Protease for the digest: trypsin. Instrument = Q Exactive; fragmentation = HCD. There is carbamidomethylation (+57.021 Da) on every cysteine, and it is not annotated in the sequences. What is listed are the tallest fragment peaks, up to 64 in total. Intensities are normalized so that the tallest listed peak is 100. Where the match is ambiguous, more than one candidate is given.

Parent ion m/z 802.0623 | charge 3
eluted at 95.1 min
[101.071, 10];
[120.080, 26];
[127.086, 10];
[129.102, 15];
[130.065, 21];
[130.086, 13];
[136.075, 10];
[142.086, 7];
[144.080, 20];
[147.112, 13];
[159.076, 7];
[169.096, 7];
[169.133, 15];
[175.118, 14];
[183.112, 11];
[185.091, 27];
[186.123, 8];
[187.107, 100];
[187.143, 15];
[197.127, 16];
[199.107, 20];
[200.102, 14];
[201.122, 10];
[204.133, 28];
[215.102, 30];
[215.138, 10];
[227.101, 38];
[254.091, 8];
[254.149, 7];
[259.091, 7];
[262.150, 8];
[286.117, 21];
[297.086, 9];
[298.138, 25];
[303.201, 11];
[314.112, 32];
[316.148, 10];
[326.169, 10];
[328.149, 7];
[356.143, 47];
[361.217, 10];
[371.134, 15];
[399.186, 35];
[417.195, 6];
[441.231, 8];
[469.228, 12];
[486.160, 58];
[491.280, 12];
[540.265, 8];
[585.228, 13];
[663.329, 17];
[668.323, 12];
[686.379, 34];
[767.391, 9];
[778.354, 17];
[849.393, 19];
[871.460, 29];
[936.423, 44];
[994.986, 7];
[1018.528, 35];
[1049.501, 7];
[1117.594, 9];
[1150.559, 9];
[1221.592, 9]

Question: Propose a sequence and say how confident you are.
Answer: DVTTPEEIAQVATISAN[Deamidated]GDSTVGK - firm

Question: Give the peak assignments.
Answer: 187.107 is a2, 356.143 is internal PEE, 936.423 is y10, 399.186 is b4-18, 215.102 is b2, 204.133 is y2, 298.138 is b3-18, 849.393 is y9, 663.329 is y7, 778.354 is y8, 129.102 is y1-18, 130.086 is y1-17, 147.112 is y1, 469.228 is internal PEEI, 668.323 is internal PEEIAQ, 491.280 is y5, 303.201 is y3, 316.148 is b3, 101.071 is imm(Q), 1221.592 is y13, 1150.559 is y12, 186.123 is y2-18, 540.265 is internal PEEIA, 1049.501 is y11, 328.149 is internal TPE, 417.195 is b4

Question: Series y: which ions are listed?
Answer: y1, y2, y3, y5, y7, y8, y9, y10, y11, y12 and y13.